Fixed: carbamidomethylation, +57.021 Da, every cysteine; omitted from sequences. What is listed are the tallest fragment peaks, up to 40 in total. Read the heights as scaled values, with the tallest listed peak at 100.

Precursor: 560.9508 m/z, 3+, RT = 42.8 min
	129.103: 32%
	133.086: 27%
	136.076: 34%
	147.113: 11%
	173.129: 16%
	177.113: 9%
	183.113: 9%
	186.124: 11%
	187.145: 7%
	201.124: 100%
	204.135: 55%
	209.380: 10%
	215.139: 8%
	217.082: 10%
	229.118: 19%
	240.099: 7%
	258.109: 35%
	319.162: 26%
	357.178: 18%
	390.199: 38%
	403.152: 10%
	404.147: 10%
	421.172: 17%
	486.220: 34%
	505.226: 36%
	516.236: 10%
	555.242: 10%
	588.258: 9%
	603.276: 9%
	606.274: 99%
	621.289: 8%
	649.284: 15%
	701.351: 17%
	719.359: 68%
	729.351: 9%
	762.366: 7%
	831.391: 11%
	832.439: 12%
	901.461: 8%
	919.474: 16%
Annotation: 147.11 y1; 204.14 y2; 319.16 y3; 390.20 y4; 505.23 y5; 606.27 y6; 719.36 y7; 832.44 y8; 919.47 y9; 229.12 b2; 357.18 b3; 486.22 b4; 649.28 b5; 762.37 b6; 129.10 y1-H2O; 186.12 y2-H2O; 588.26 y6-H2O; 701.35 y7-H2O; 901.46 y9-H2O; 831.39 b7-H2O; 201.12 a2; 621.29 a5; 187.15 LT-CO internal; 215.14 LT internal; 217.08 TD internal; 240.10 QE-H2O internal; 258.11 QE internal; 421.17 QEY internal; 136.08 Imm-Y
Call: DIQEYLSILTDADGK
Probability: 99%
Backbone bonds with an ion: 13 of 14
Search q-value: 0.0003
Precursor neutral mass: 1679.831 Da

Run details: The sample under study is from Ursus arctos arctos. Experimental condition: material: blood plasma (EDTA); extract: 50K MWCO filter permeate. Digestion was done with trypsin. Data were collected with HCD fragmentation on Q Exactive HF.